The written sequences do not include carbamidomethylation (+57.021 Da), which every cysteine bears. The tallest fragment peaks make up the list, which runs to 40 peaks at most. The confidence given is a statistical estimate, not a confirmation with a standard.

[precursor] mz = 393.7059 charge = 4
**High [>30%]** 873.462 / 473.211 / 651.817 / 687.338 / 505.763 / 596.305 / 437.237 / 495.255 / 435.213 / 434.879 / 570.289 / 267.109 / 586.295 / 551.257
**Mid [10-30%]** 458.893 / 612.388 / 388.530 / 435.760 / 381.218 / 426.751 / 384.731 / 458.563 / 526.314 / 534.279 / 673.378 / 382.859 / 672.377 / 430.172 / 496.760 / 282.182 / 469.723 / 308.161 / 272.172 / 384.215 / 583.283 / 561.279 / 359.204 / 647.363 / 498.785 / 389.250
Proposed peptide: VVAYEHPELACKR, almost certain, 99%
Precursor mass error: +1.2 ppm
Share of listed intensity explained: 46%
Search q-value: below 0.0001
From protein: Polyketide synthase type I (MXAN_4300, Q1D4E8)
Position in protein: 980-992
Neutral mass: 1570.794 Da
Residues whose order the peaks leave open: P7-E8, A10-R13
Assignments: int. YEH 430.172, y10+++ 434.879, y10+++ isotope 435.213, y7++ 437.237, y11+++ 458.563, y11+++ isotope 458.893, y8-H2O++ 496.760, y8++ 505.763, y4 534.279, y9-H2O++ 561.279, y9++ 570.289, y5 647.363, y10++ 651.817, y11++ 687.338, y7 873.462
Likely co-fragmented peptide: DRSNLTNFSK [z=3] - b4 473.211, y4 495.255, b5 586.295, y5 596.305

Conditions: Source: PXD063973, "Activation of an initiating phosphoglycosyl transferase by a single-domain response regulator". Biological source: Myxococcus xanthus DK 1622. Sample details: strain: DK1622 background; material: cells. Digestion of the proteins employed trypsin. Which instrument and fragmentation? Orbitrap Exploris 480 and HCD.